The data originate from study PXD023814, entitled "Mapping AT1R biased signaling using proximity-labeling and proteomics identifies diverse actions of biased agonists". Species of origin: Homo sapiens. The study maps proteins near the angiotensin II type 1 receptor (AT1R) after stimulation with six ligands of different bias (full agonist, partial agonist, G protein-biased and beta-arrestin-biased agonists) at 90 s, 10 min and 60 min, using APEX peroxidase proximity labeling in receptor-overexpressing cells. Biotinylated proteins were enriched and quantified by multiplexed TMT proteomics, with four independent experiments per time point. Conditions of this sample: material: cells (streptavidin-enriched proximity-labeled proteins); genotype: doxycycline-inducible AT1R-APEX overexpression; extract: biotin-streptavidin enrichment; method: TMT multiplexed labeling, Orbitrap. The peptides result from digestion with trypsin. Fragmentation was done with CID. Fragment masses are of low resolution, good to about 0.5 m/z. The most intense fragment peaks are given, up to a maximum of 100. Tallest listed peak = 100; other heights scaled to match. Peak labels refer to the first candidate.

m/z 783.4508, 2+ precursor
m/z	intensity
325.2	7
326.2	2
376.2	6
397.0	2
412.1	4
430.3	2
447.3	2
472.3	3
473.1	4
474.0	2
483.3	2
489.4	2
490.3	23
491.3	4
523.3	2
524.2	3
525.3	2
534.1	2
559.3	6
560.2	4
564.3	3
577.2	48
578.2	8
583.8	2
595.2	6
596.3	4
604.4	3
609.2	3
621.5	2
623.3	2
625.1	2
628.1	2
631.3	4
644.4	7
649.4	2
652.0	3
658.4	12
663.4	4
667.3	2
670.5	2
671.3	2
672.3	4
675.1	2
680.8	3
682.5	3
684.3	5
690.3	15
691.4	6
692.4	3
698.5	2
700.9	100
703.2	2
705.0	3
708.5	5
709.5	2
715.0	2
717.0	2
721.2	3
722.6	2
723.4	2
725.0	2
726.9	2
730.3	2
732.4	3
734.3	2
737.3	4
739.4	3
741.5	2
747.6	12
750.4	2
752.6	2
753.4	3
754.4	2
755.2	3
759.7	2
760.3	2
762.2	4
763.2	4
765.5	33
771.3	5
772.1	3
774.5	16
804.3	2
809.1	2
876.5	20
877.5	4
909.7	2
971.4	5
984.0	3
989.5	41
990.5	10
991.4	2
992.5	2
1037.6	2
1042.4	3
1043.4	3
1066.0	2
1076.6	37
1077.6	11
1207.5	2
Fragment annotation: 490.3 y4, 577.2 y5 +S, 690.3 y6 +L, 524.2 b2 +[TMT6plex]-FF, 595.2 b3 +A, 876.5 b6 +PAI, 989.5 b7 +L, 1076.6 b8 +S, 672.3 y6-18, 774.5 precursor-18^2, 491.3 y4 M+1, 578.2 y5 M+1, 691.4 y6 M+1, 877.5 b6 M+1, 990.5 b7 M+1, 1077.6 b8 M+1
Peptide: [TMT6plex]-FFAPAILSPNLF
How sure: almost certain
Alternatives: n/a
Modified residues: a TMT 6/10/11-plex tag on the N-terminus; Calculated monoisotopic mass: 1564.8856 Da; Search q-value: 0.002; Protein: Ras GTPase-activating protein 3 (RASA3, Q14644); Protein's organism: Homo sapiens; Residues whose order the peaks leave open: F1-F2, P4-I6, P9-F12